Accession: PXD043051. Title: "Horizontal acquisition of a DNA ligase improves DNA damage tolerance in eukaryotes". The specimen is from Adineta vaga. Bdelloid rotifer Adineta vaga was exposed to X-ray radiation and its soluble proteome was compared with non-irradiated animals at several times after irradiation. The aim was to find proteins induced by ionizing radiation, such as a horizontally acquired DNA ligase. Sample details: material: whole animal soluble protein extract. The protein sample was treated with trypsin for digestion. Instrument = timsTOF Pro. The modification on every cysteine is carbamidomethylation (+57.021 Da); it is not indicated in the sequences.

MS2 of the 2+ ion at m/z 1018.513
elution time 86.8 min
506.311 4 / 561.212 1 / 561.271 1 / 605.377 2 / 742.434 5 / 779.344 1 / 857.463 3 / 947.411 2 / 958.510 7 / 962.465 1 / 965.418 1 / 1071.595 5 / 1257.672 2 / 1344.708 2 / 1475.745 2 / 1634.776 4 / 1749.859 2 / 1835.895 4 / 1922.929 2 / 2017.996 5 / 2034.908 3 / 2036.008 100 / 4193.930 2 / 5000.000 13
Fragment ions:
506.311  y4
605.377  y5 +V
742.434  y6 +H
857.463  y7 +D
958.510  y8 +T
1071.595  y9 +L
1257.672  y10 +W
1344.708  y11 +S
1475.745  y12 +M
1835.895  y15 +SLC
1922.929  y16 +S
561.271  b5
779.344  b7 +MS
965.418  b8 +W
947.411  b8-H2O
2036.008  prec
Match: LSSLCMSWLTDHVFAIR, 0.99
Chemical formula: C91H142N24O25S2; Theoretical neutral mass: 2035.0019 Da; Backbone bonds with an ion: 11 of 16; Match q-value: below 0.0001; Residues the ladder does not order: S3-C5, F14-R17